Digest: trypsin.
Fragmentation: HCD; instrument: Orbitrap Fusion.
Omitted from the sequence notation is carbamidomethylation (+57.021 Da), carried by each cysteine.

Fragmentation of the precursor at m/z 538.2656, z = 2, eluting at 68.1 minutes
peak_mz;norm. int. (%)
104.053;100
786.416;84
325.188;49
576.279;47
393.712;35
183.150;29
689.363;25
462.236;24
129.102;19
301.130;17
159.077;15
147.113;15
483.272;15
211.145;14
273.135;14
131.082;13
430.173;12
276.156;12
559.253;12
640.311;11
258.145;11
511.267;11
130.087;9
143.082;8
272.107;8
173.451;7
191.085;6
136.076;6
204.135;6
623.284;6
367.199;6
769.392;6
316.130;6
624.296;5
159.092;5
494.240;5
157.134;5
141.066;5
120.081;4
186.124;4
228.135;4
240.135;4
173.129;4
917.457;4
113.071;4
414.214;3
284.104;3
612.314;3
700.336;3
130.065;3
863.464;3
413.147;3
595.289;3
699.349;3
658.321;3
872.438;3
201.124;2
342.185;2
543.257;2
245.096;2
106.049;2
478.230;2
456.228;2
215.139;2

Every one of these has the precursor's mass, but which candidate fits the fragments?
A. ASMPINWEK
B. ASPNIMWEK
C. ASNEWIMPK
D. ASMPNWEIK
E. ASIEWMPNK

ASMPINWEK, labeled A.

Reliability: 0.99
Peaks accounted for: y1 147.113, y2 276.156, y3 462.236, y4 576.279, y5 689.363, y6 786.416, y6^2+ 393.712, y7 917.457, b2 159.077, y1-H2O 129.102, y1-NH3 130.087, y2-H2O 258.145, y4-NH3 559.253, y6-NH3 769.392, y8-NH3^2+ 494.240, b2-H2O 141.066, b3-H2O 272.107, a2 131.082, int. PI-CO 183.150, int. PI 211.145, int. IN 228.135, int. NW-CO 273.135, int. NW 301.130, int. WE 316.130, int. PIN 325.188, int. MPI 342.185, int. INW 414.214, int. NWE 430.173, int. MPIN 456.228, int. PINW 511.267, int. INWE 543.257, int. PINWE 640.311, immonium M 104.053, immonium W 159.092